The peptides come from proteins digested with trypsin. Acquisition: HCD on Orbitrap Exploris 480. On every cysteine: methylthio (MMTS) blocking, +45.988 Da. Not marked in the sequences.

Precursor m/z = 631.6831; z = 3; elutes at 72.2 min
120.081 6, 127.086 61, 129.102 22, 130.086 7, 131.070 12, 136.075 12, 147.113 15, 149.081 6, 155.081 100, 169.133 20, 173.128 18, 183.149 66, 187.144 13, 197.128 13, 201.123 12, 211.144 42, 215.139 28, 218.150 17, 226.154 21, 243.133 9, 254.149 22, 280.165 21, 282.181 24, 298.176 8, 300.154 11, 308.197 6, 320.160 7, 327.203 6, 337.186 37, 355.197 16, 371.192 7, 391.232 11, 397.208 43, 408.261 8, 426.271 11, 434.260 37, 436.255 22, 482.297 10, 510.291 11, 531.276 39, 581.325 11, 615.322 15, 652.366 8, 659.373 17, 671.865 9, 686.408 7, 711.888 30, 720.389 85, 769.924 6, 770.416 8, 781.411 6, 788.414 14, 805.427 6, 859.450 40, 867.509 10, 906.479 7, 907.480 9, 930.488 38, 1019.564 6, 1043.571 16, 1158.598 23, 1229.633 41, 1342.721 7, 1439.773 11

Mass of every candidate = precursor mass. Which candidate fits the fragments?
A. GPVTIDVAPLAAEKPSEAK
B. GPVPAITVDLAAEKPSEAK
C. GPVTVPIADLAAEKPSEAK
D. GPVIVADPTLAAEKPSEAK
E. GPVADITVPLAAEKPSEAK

C fits best.

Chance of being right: 99%
Peak assignments: 147.113 (y1) | 218.150 (y2) | 531.276 (y5) | 659.373 (y6) | 788.414 (y7) | 859.450 (y8) | 930.488 (y9) | 1043.571 (y10) | 1158.598 (y11) | 1229.633 (y12) | 615.322 (y12++) | 1342.721 (y13) | 671.865 (y13++) | 1439.773 (y14) | 720.389 (y14++) | 769.924 (y15++) | 155.081 (b2) | 254.149 (b3) | 355.197 (b4) | 129.102 (y1-H2O) | 130.086 (y1-NH3) | 201.123 (y2-NH3) | 337.186 (b4-H2O) | 436.255 (b5-H2O) | 127.086 (a2) | 226.154 (a3) | 327.203 (a4) | 169.133 (internal PV-CO) | 183.149 (internal PI-CO) | 197.128 (internal PV) | 211.144 (internal PI) | 280.165 (internal PVT-H2O) | 282.181 (internal PIA) | 298.176 (internal PVT) | 300.154 (internal IAD) | 371.192 (internal ADLA) | 397.208 (internal PIAD) | 510.291 (internal PIADL) | 581.325 (internal PIADLA)